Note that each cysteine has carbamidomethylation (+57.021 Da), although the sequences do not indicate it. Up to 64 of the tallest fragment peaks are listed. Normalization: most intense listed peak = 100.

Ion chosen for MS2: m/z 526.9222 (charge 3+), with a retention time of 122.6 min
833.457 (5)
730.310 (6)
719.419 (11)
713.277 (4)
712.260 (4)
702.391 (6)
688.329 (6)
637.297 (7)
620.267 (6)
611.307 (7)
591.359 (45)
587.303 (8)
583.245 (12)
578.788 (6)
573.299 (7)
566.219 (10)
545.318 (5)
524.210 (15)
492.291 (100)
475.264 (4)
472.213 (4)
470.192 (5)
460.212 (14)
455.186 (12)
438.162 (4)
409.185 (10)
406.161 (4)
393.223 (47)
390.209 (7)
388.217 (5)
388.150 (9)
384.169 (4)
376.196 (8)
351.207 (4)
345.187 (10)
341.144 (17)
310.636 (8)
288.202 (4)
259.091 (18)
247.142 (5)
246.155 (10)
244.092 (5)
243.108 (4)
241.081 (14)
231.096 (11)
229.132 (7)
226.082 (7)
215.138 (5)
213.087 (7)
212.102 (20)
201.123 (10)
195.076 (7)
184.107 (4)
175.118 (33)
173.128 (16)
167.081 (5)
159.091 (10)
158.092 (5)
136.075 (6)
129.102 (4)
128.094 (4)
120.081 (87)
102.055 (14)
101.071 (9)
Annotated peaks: {"y4": 492.291, "imm F": 120.081, "y3": 393.223, "y5": 591.359, "y1": 175.118, "PN internal": 212.102, "b2": 259.091, "PNE internal": 341.144, "b2-H2O": 241.081, "a1": 102.055, "PNENQ internal": 583.245, "PNEN internal": 455.186, "y6": 719.419, "a2": 231.096, "y2": 246.155, "b3-H2O": 388.150, "imm Q": 101.071, "y3-NH3": 376.196, "y10 2+": 587.303, "NE-H2O internal": 226.082, "y2-NH3": 229.132, "y10-NH3 2+": 578.788, "y6-NH3": 702.391, "y1-NH3": 158.092, "y7": 833.457, "VF internal": 247.142, "NE internal": 244.092, "PN-CO internal": 184.107, "y4-NH3": 475.264, "b3": 406.161, "NQ internal": 243.108}
Best hit: EEFPNENQVVFAR
P(correct): 0.99
Mods: none | Error: -1.7 ppm | Explained intensity: 70% | Protein: Endoplasmic reticulum resident protein 44 (ERP44, Q9BS26) | Position in protein: 77-89 | Precursor neutral mass: 1577.745 Da | Order not shown by the fragments: P4-E6

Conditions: Derived from Homo sapiens. Sample details: material: colorectal tissue, microdissected cells (FFPE); clinical group: cancer. Proteins were proteolysed with trypsin. Precursors were fragmented using HCD.